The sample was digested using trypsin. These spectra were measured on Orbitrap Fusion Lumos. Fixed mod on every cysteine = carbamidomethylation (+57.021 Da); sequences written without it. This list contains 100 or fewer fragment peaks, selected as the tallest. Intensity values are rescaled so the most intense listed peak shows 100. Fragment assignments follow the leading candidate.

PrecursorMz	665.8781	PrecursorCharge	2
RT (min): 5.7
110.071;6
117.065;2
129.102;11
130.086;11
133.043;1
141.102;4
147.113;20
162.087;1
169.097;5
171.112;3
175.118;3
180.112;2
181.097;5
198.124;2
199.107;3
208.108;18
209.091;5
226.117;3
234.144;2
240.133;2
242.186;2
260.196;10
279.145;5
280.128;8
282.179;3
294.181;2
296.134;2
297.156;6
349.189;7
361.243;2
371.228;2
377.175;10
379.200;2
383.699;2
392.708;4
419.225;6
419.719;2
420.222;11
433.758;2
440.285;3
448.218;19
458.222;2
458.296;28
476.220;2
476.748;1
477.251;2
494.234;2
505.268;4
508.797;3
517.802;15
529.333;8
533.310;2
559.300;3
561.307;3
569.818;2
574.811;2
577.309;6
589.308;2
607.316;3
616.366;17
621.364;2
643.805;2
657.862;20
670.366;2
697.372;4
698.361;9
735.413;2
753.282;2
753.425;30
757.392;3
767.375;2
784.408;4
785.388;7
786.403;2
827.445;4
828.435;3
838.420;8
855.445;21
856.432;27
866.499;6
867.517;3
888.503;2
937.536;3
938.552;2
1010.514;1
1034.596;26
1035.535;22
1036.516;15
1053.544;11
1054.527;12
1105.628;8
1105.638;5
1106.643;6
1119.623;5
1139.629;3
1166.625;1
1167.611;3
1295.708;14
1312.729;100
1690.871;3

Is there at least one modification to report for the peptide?
No, none to report.

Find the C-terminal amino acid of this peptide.
Lysine (K)

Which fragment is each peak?
147.113 (y1), 260.196 (y2), 361.243 (y3), 458.296 (y4), 529.333 (y5), 616.366 (y6), 753.425 (y7), 866.499 (y8), 433.758 (y8++), 937.536 (y9), 1034.596 (y10), 517.802 (y10++), 1105.638 (y11), 226.117 (b2), 297.156 (b3), 129.102 (y1-H2O), 130.086 (y1-NH3), 242.186 (y2-H2O), 440.285 (y4-H2O), 735.413 (y7-H2O), 508.797 (y10-H2O++), 208.108 (b2-H2O), 209.091 (b2-NH3), 279.145 (b3-H2O), 280.128 (b3-NH3), 377.175 (b4-NH3), 448.218 (b5-NH3), 561.307 (b6-NH3), 697.372 (b7-H2O), 698.361 (b7-NH3), 349.189 (b7-H2O++), 784.408 (b8-H2O), 785.388 (b8-NH3), 392.708 (b8-H2O++), 855.445 (b9-H2O), 856.432 (b9-NH3), 476.748 (b10-H2O++), 477.251 (b10-NH3++), 1053.544 (b11-H2O), 1054.527 (b11-NH3), 1166.625 (b12-H2O), 1167.611 (b12-NH3), 198.124 (a2), 141.102 (PA-CO internal), 169.097 (PA internal), 171.112 (PT-CO internal), 181.097 (PT-H2O internal), 199.107 (PT internal), 240.133 (APA internal), 282.179 (PAI internal), 296.134 (HSA internal), 577.309 (PAIHSA internal), 110.071 (imm. H), 1106.643 (y11 isotope)

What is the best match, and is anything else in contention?
QPAPAIHSAPTIK
Reliability: 0.99